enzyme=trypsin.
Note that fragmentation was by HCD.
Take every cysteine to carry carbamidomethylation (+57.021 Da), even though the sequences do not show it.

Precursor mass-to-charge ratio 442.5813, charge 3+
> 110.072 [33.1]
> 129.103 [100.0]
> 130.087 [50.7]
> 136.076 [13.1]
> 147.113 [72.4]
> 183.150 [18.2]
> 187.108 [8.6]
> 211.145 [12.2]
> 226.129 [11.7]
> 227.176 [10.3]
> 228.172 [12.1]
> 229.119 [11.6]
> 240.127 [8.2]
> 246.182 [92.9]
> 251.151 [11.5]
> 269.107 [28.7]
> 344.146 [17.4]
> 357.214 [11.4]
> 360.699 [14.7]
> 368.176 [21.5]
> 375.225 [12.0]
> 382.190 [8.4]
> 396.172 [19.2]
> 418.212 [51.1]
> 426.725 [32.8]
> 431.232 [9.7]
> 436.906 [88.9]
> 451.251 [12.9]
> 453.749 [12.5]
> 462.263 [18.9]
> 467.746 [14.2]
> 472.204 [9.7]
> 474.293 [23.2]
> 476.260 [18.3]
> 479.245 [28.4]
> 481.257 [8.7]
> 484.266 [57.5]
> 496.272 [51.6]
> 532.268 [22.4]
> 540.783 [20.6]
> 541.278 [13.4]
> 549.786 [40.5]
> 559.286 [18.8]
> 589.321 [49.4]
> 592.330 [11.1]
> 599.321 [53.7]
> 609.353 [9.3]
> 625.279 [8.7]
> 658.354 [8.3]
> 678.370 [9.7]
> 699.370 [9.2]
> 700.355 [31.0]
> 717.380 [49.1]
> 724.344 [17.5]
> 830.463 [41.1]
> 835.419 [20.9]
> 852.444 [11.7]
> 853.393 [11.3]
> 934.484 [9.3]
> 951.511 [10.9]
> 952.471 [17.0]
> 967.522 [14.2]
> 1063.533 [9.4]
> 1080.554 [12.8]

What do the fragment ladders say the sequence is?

The precursor at m/z 442.5813, charge 3+, has a neutral mass of 1324.722 Da.

Stepping through the y ions from the C-terminus, beginning from water plus a proton (19.018):
y1 147.113: +128.095 = K
y2 246.182: +99.069 = V
y3 375.225: +129.043 = E
y4 474.293: +99.068 = V
y5 589.321: +115.028 = D
y6 717.380: +128.059 = Q
y7 830.463: +113.083 = L/I
y8 967.522: +137.059 = H
Between the last y ion and the whole peptide (MH+): 358.21 = an unread stretch

b-ion series, N-terminus onward, starting at 1.007 (a proton):
b2 228.172: +227.165 = maybe K + V; order not shown
b4 496.272: +268.100 = maybe H + M; order not shown
b5 609.353: +113.081 = L/I
b7 852.444: +243.091 = maybe D + Q, or E + N, or G + W; order not shown
b8 951.511: +99.067 = V
b9 1080.554: +129.043 = E
Taking water and the last b ion from MH+ leaves 227.16 = maybe K + V; order not shown

Across the two ladders, b 228.172 to the complement of y 967.522: 131.04 = M

Together the steps give [227.165 Da]MHLQDVEVK, with each open stretch written as its mass. I and L are not distinguished.

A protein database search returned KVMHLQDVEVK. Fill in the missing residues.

227.165 = KV (calculated 227.163)
Whole peptide: calculated 1324.717 Da, measured 1324.722.

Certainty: 0.99
Peak annotations: 110.072 -> imm H, 129.103 -> y1-H2O, 130.087 -> y1-NH3, 147.113 -> y1, 211.145 -> b2-NH3, 228.172 -> b2, 229.119 -> int(VE), 240.127 -> b4-NH3(2+), 246.182 -> y2, 251.151 -> int(HL), 269.107 -> int(MH), 344.146 -> int(DVE), 357.214 -> y3-H2O, 360.699 -> b6-NH3(2+), 368.176 -> int(VMH), 375.225 -> y3, 382.190 -> int(MHL), 418.212 -> b7-NH3(2+), 426.725 -> b7(2+), 436.906 -> prec-NH3(3+), 467.746 -> b8-NH3(2+), 472.204 -> int(QDVE), 474.293 -> y4, 476.260 -> b8(2+), 479.245 -> b4-NH3, 481.257 -> int(VMHL), 484.266 -> y8(2+), 496.272 -> b4, 532.268 -> b9-NH3(2+), 540.783 -> b9(2+), 541.278 -> y9-NH3(2+), 549.786 -> y9(2+), 589.321 -> y5, 592.330 -> b5-NH3, 599.321 -> y10(2+), 609.353 -> b5, 699.370 -> y6-H2O, 700.355 -> y6-NH3, 717.380 -> y6, 830.463 -> y7, 835.419 -> b7-NH3, 852.444 -> b7, 934.484 -> b8-NH3, 951.511 -> b8, 967.522 -> y8, 1063.533 -> b9-NH3, 1080.554 -> b9